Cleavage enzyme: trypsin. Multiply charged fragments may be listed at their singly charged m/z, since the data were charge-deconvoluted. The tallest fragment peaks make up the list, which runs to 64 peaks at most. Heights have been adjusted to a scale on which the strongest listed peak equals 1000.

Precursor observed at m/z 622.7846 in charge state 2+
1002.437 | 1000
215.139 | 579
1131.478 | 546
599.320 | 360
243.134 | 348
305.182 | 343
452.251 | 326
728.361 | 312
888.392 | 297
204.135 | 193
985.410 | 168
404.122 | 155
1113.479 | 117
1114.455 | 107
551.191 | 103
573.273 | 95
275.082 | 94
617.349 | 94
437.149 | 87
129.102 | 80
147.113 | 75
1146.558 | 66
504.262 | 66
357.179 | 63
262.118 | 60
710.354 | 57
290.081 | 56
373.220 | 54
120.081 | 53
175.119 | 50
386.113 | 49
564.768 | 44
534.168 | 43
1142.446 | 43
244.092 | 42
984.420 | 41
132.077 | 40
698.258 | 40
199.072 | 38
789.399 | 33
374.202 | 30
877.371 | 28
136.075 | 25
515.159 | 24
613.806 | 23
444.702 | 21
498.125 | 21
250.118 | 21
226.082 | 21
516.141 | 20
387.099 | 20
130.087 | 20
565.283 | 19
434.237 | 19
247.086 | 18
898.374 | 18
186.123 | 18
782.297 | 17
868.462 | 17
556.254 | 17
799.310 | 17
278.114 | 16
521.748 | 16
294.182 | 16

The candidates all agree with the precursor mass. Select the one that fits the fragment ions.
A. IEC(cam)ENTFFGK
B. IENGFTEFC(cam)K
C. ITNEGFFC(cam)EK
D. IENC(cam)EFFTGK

IENC(cam)EFFTGK, option D.

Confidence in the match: very strong
Annotation: y1 +K at 147.113, y2 +G at 204.135, y3 +T at 305.182, y4 +F at 452.251, y5 +F at 599.320, y6 +E at 728.361, y7 +C(cam) at 888.392, y7 2+ at 444.702, y8 +N at 1002.437, y9 +E at 1131.478, b2 +IE at 243.134, b3 +N at 357.179, y1-H2O at 129.102, y1-NH3 at 130.087, y2-H2O at 186.123, y4-H2O at 434.237, y6-H2O at 710.354, y8-H2O at 984.420, y8-NH3 at 985.410, y9-H2O at 1113.479, y9-NH3 at 1114.455, a2 at 215.139, int EN-H2O at 226.082, int EN at 244.092, int NC(cam)-CO at 247.086, int NC(cam) at 275.082, int C(cam)E at 290.081, int ENC(cam)-H2O at 386.113, int ENC(cam) at 404.122, int C(cam)EF at 437.149, int NC(cam)EF at 551.191, F immonium at 120.081